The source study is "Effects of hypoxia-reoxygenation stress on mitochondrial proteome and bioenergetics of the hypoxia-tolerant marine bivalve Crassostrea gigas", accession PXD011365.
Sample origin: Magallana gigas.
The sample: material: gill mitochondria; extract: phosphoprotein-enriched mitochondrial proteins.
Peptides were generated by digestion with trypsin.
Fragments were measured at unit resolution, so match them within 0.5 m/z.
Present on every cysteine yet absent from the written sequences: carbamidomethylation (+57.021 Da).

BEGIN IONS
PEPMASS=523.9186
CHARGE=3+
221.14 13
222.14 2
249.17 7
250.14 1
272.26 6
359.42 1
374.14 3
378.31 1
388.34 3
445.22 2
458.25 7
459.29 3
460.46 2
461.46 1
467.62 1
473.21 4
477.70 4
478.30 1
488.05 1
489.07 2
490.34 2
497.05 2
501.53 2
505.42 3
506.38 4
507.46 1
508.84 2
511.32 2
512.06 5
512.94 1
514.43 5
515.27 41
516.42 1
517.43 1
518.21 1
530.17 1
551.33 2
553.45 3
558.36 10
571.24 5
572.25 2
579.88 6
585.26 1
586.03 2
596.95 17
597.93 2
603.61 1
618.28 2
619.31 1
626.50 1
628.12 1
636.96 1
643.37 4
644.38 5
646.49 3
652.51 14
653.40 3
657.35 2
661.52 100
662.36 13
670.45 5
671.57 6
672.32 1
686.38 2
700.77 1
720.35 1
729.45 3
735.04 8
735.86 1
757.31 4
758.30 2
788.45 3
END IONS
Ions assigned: 374.14 -> y3, 473.21 -> y4, 596.95 -> y10^2+, 661.52 -> y11^2+, 249.17 -> b2, 221.14 -> a2, 652.51 -> y11-18^2+ or y11-17^2+
Leading candidate: TFESWSDDEVKVK - very strong
Molecular formula: C70H104N16O25
Theoretical neutral mass: 1568.7359 Da
Precursor error: -1.2 ppm
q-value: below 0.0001
Observed mass: 1568.734 Da